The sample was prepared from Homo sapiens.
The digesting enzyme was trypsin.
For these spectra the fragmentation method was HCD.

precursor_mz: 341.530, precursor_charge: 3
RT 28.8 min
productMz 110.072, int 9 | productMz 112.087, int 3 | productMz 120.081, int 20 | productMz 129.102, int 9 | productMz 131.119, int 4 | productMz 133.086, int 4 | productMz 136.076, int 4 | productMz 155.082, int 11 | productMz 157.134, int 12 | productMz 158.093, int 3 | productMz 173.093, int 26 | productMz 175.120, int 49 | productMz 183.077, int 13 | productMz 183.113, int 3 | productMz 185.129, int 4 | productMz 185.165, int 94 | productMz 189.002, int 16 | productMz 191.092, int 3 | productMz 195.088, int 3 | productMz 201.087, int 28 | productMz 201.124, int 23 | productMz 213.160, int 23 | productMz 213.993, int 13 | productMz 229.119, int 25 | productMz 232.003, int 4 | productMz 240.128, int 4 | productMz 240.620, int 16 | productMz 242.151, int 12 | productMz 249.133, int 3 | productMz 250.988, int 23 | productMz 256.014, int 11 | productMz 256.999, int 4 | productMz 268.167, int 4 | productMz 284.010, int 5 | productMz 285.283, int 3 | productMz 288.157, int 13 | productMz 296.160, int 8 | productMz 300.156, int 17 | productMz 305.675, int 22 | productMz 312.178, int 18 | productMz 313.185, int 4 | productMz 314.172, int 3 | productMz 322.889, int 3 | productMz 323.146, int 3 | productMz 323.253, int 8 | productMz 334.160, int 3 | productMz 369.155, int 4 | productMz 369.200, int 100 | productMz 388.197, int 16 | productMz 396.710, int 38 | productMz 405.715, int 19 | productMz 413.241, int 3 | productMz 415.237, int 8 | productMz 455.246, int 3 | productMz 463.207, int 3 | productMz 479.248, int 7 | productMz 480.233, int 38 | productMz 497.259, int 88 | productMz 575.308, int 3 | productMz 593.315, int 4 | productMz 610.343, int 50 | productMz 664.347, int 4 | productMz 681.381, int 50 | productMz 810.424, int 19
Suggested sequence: LVEALQGHR
Reliability: 99%
Formula: C44H75N15O13 | Theoretical neutral mass: 1021.5669 Da | Intensity explained: 80% | Backbone bonds with an ion: 8 of 8 | Taxon: Homo sapiens | Order not shown by the fragments: none
Peak assignments: y3 at 369.20 | a2 at 185.17 | y4 at 497.26 | y6 at 681.38 | y5 at 610.34 | y1 at 175.12 | y7-H2O(2+) at 396.71 | y4-NH3 at 480.23 | internal EA at 201.09 | internal EA-CO at 173.09 | internal VE at 229.12 | b2 at 213.16 | internal VE-CO at 201.12 | y5(2+) at 305.68 | y7 at 810.42 | y7(2+) at 405.72 | y2 at 312.18 | internal VEA at 300.16 | y4-NH3(2+) at 240.62 | internal EA-H2O at 183.08 | internal LQ at 242.15 | internal AL-CO at 157.13 | imm(H) at 110.07 | internal EAL-H2O at 296.16 | y4-H2O at 479.25 | internal ALQ at 313.19 | internal AL at 185.13 | y5-NH3 at 593.32 | y1-NH3 at 158.09 | internal GH at 195.09 | y8(2+) at 455.25 | b4 at 413.24 | internal QGH at 323.15 | imm(R-NH3) at 112.09 | y4(2+) at 249.13 | internal EAL at 314.17